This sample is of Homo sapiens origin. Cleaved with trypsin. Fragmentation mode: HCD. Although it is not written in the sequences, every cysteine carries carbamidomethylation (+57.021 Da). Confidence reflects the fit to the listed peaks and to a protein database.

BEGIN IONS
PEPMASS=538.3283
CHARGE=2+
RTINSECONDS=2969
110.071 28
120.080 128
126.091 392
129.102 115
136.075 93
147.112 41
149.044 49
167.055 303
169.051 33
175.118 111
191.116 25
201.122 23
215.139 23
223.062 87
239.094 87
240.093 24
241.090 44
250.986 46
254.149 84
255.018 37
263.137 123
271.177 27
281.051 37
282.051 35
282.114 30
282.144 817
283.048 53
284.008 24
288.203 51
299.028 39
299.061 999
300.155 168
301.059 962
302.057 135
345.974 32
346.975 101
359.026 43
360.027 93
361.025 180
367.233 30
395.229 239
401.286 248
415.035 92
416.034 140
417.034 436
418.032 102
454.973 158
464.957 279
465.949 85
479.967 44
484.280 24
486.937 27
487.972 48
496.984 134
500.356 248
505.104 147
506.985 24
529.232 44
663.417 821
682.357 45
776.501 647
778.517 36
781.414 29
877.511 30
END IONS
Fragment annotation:
663.42,y5+
282.14,b2-H2O+
776.50,y6+
401.29,y3+
500.36,y4+
395.23,b3-H2O+
300.16,b2+
175.12,y1+
136.08,imm(Y)
288.20,y2+
271.18,y2-NH3+
Match: (+42.01)-EKIYVLLR (95%)
PTMs: acetylation on the N-terminus | Molecular formula: C51H86N12O13 | Theoretical neutral mass: 1074.6437 Da | Mass error: -1.6 ppm | Explained intensity: 35% | Bonds covered: 6 of 7 | Order not fixed by the main ion series: E1-K2